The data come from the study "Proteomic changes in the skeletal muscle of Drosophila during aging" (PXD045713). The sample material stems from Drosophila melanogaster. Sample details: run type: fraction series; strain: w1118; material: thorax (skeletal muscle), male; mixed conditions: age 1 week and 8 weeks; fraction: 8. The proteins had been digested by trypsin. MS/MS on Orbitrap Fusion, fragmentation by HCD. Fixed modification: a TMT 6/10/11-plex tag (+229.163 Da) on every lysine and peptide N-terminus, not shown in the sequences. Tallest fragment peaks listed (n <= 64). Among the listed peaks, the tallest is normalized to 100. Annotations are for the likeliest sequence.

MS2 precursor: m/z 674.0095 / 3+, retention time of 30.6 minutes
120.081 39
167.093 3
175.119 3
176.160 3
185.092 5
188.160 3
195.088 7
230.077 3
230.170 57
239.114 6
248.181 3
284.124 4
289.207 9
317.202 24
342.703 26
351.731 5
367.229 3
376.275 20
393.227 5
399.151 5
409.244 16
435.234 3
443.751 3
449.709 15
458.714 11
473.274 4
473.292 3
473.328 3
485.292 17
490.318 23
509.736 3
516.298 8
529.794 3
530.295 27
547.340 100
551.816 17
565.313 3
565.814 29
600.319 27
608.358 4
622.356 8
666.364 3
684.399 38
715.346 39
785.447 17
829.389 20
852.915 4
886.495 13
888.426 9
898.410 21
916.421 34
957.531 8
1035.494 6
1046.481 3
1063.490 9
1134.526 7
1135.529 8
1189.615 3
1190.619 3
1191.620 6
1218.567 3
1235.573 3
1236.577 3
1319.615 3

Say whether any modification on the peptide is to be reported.
None to report.

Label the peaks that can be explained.
376.275: y1
490.318: y2
547.340: y3
684.399: y4
342.703: y4++
785.447: y5
393.227: y5++
886.495: y6
443.751: y6++
957.531: y7
317.202: b1
485.292: b3
600.319: b4
715.346: b5
829.389: b6
916.421: b7
1063.490: b8
1134.526: b9
1235.573: b10
473.292: y2-NH3
435.234: y6-NH3++
898.410: b7-H2O
289.207: a1
888.426: a7
1035.494: a8
167.093: int. HG-CO
195.088: int. HG
230.077: int. DN
239.114: int. TH
284.124: int. PAD
399.151: int. PADD
120.081: immonium F
230.170: cleaved tag
1135.529: b9 13C
1236.577: b10 13C

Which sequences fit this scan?
SPADDNSFATTHGNK - 99%

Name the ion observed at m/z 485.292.
Ion: b3. m/z: 485.292. Corresponds to the first 3 residues (SPA), charge 1+.

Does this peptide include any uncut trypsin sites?
Missed sites: 0.

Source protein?
GH08457p (Dmel\CG9628, Q9VUF9), residues 15 to 29.